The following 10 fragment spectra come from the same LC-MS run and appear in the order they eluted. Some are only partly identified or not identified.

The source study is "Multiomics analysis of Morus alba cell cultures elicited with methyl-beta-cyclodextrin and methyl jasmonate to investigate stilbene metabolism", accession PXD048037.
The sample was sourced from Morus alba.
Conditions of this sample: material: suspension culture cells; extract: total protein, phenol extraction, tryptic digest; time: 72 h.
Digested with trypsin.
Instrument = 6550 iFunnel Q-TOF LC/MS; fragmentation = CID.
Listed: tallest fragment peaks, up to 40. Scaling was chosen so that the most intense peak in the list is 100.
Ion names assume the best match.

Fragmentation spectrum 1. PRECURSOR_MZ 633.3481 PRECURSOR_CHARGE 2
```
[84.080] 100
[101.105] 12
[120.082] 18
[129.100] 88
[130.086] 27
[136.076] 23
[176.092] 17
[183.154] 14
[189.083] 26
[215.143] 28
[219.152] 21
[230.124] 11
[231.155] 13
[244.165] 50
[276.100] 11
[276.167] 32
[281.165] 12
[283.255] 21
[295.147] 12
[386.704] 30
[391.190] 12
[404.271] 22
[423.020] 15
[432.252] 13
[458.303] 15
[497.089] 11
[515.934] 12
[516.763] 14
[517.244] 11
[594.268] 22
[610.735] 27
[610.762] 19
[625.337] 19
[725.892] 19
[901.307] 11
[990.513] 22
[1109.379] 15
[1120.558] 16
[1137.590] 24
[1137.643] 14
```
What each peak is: Imm-K-NH3 84.080 | Imm-F 120.082 | y1-NH3 130.086 | y2 244.165 | b2 276.167 | y9 990.513 | y10-NH3 1120.558 | y10 1137.590
Match: KFGVTEFVNPK (0.60)
Precursor neutral mass: 1264.682 Da

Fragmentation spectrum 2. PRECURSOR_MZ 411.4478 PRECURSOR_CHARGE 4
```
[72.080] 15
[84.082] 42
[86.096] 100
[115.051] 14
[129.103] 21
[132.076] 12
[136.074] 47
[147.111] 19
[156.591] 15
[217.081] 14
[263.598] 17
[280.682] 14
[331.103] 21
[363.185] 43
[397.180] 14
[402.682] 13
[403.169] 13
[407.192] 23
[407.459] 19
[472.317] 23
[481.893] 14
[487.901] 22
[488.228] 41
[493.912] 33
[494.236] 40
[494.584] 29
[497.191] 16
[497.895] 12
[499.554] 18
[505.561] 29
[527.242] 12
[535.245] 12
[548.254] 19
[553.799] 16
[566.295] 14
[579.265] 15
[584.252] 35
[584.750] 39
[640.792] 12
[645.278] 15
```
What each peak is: no assignments
Match: no peptide assigned
Precursor neutral mass: 1641.762 Da

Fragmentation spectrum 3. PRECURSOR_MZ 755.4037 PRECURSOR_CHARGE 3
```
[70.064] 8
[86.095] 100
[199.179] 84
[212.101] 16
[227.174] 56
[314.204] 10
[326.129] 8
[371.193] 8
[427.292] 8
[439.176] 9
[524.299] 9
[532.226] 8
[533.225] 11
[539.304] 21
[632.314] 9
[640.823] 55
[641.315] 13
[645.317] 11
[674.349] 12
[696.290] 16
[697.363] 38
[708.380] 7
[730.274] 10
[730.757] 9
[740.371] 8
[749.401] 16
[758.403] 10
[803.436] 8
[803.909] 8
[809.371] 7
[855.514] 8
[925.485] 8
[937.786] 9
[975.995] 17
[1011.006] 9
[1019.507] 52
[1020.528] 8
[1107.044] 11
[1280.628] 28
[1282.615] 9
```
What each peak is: Imm-P 70.064 | Imm-L/I 86.095 | a2 199.179 | PN internal 212.101 | b2 227.174 | b3 314.204 | y5 539.304 | y12-NH3^2 632.314 | y12^2 640.823 | b6-H2O 641.315 | y13^2 697.363 | b7-H2O 740.371 | parent-H2O^3 749.401 | b7 758.403 | y15^2 803.436 | y17^2 925.485 | y18^2 975.995 | y19-NH3^2 1011.006 | y19^2 1019.507 | y12 1280.628
Match: LISTS[Formyl]EVILPNSENTVGGHLR (0.30) or LIST[Formyl]SEVILPNSENTVGGHLR (0.05)
Precursor neutral mass: 2263.189 Da

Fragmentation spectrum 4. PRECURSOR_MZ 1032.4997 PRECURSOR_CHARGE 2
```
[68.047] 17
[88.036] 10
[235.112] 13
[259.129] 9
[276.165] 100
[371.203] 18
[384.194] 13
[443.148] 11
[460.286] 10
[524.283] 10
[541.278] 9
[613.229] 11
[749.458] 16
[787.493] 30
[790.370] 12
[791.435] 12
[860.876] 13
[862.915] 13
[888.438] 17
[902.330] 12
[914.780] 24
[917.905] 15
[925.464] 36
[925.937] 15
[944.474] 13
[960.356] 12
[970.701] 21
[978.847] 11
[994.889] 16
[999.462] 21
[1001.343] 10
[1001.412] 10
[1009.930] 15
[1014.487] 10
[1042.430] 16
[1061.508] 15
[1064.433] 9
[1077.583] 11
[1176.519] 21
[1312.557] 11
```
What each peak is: y2 276.165 | b8 888.438 | y9 1061.508
Match: VDLNVPLDDNLNITDDTR and a sodium ion in place of a proton (+21.982 Da), position not fixed by the fragments (0.30)
Precursor neutral mass: 2062.985 Da

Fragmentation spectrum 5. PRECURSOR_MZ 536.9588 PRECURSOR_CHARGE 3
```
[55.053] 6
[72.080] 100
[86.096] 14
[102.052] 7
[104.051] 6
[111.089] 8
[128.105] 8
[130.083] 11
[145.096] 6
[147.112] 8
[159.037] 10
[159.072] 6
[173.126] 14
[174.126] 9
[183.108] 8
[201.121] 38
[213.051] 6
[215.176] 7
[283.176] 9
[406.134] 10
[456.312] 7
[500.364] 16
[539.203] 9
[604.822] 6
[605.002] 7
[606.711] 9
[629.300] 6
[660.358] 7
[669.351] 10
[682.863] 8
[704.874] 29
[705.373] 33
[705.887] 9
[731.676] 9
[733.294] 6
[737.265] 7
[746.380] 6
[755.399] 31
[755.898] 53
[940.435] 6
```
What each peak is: Imm-V 72.080 | Imm-L/I 86.096 | y1 147.112 | a2 173.126 | b2-H2O 183.108 | b2 201.121 | y4 456.312 | y11^2 604.822 | y12-H2O^2 660.358 | y12^2 669.351 | y13^2 704.874 | y13^2 iso1 705.373 | y14-H2O^2 746.380 | y14^2 755.399 | y14^2 iso1 755.898
Match: VTAELLFGADNPVIK with a sodium ion in place of a proton (+21.982 Da) (unlocalised) (0.30)
Precursor neutral mass: 1607.855 Da

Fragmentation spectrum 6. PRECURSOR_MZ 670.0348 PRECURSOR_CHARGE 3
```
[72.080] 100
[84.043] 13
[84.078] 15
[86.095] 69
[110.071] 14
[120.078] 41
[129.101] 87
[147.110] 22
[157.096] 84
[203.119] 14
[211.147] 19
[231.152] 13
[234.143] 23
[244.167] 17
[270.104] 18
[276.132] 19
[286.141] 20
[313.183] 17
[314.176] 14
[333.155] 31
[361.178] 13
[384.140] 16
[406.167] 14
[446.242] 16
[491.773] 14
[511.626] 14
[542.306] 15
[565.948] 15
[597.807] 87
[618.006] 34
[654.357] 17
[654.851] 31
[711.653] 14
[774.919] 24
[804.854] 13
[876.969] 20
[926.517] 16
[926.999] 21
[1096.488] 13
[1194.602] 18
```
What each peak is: Imm-V 72.080 | Imm-Q-NH3 84.043 | Imm-L/I 86.095 | Imm-H 110.071 | Imm-F 120.078 | a2 129.101 | b2 157.096 | y2 234.143 | FQ internal 276.132 | b4 313.183 | GFQ internal 333.155 | y9^2 491.773 | y11^2 597.807 | y12^2 654.357 | y14^2 774.919 | y16^2 876.969 | y17^2 926.517 | y11 1194.602
Match: GVVGFQLLPN[Deamidated]GNIVLHDSK (0.75) or GVVGFQLLPNGN[Deamidated]IVLHDSK (0.10)
Precursor neutral mass: 2007.083 Da

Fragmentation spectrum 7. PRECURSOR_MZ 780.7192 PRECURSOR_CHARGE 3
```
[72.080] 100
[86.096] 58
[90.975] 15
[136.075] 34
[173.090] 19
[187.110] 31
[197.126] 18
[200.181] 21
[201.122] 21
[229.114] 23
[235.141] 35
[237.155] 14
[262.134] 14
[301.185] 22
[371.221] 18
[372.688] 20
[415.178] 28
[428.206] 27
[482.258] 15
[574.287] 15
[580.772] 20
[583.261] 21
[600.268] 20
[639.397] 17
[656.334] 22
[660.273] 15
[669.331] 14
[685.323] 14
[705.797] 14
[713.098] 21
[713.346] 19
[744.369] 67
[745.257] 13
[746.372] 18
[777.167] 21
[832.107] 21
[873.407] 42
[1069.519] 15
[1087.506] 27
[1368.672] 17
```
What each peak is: Imm-V 72.080 | Imm-L/I 86.096 | Imm-Y 136.075 | a2 235.141 | y3 301.185 | y7^2 372.688 | ADVE internal 415.178 | y8-H2O^2 428.206 | b5 600.268 | b6 713.346 | y7 744.369 | y8 873.407 | b9 1069.519 | y10 1087.506 | b12 1368.672
Match: VYSSYLELNLADVEPC[Carbamidomethyl]VSGPK (0.40)
Precursor neutral mass: 2339.136 Da

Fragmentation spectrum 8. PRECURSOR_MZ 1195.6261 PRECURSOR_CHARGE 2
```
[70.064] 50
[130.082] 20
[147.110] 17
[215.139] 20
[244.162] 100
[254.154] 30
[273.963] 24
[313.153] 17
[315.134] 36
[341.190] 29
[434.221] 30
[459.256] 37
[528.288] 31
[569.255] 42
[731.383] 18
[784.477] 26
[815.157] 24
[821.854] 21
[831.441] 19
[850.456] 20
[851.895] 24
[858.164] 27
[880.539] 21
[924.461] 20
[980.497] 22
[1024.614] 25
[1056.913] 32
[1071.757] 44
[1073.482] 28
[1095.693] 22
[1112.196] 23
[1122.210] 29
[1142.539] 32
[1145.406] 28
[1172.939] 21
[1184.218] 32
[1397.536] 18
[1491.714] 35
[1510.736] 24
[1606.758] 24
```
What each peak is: Imm-P 70.064 | y1 147.110 | b2 215.139 | y2 244.162 | y4 459.256 | y7 784.477 | b14 1491.714 | b15 1606.758
Match: LTSEIGEQVQIVGDDLLVTNPK + a sodium ion in place of a proton (+21.982 Da) (site open) (0.35)
Precursor neutral mass: 2389.238 Da

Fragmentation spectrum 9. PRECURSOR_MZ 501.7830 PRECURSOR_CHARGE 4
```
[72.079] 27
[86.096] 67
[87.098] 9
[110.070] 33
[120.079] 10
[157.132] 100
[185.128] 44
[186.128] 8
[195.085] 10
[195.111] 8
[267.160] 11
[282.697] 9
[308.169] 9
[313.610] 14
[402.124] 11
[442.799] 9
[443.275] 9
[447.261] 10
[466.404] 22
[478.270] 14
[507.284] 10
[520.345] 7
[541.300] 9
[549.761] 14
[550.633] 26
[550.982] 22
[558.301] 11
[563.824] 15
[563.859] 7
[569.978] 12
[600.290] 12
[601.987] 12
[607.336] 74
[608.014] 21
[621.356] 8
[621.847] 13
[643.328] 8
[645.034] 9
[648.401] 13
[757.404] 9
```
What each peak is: no assignments
Match: not identified
Precursor neutral mass: 2003.103 Da

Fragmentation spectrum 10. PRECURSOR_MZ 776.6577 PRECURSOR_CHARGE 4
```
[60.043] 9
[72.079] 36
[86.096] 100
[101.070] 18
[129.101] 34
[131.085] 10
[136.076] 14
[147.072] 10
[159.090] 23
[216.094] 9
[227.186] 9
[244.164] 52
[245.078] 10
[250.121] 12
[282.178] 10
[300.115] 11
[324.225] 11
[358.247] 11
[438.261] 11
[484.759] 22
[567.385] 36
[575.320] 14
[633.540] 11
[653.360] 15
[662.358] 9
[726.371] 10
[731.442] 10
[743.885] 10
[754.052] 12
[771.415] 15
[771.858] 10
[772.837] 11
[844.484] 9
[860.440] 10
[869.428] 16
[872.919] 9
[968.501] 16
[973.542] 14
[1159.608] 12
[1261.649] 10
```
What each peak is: Imm-S 60.043 | Imm-V 72.079 | Imm-L/I 86.096 | Imm-Q 101.070 | y1-H2O 129.101 | Imm-Y 136.076 | Imm-W 159.090 | y2 244.164 | DE internal 245.078 | PLA internal 282.178 | PIL internal 324.225 | b9^2 484.759 | y5 567.385 | b12-H2O^2 653.360 | b12^2 662.358 | b13^2 743.885 | y7 844.484 | b8 869.428 | b9 968.501 | y8 973.542 | y9 1159.608
Match: DKPLAESQVILEYIDETWENYPILPK (0.90)
Mods: none; Calculated monoisotopic mass: 3102.5801 Da; Bond coverage: 9 of 25; Precursor neutral mass: 3102.602 Da; Termini: one end was not made by the enzyme; Residues the ladder does not order: D1-Q8, I10-E12, I14-T17, N20-Y21, P22-L24, P25-K26